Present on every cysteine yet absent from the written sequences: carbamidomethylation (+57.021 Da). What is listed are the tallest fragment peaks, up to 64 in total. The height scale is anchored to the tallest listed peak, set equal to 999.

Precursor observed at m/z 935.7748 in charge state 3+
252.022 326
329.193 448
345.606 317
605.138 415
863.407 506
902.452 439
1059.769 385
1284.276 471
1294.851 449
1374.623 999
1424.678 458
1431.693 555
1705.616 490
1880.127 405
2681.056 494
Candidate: ITFNSHYPGSDVLPNTCNMSIQGPR
How sure: 60%
Next best: something else (40%)
Matched peaks:
ion	m/z
y3	329.19
b7	863.41
y8	902.45
y12	1374.62
b13	1431.69

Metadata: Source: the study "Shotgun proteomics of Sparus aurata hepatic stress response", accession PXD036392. The sample was sourced from Sparus aurata. Digestion protease: trypsin. The peptides were measured on Q Exactive.